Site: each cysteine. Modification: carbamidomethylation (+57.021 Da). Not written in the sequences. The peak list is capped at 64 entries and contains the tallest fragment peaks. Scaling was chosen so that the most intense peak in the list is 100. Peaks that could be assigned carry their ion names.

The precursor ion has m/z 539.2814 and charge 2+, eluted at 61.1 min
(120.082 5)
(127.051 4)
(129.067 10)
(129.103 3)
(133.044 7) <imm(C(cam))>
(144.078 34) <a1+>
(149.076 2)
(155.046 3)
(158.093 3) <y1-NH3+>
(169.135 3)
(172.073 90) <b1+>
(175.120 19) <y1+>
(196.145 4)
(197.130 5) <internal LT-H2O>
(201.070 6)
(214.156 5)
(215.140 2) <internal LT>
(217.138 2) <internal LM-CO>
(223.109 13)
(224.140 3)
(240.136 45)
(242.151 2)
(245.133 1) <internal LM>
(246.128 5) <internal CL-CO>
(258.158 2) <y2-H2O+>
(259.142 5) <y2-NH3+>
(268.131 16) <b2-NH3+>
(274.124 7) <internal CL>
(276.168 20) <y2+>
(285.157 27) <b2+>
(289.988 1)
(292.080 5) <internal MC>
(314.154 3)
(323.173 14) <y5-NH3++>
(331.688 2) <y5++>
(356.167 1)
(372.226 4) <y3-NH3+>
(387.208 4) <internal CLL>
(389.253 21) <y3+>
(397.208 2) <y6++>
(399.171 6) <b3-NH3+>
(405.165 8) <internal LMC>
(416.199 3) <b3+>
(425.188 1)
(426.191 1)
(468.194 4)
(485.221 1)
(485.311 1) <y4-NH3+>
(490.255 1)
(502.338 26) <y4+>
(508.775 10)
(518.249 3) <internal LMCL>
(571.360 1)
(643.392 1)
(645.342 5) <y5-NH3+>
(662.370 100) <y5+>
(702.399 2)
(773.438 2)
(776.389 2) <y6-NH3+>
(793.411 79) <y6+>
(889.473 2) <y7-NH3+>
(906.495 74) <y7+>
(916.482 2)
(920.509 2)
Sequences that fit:
#1 (carb)-QLMCLLTR - 85%
Mods: carbamylation on the N-terminus | Formula: C44H80N14O13S2 | Calculated monoisotopic mass: 1076.5471 Da | Cleavages seen: 7 of 7 | Neutral mass: 1076.548 Da

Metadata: Enzymatic digestion was performed using trypsin. Recorded with HCD fragmentation (instrument: Orbitrap Exploris 480).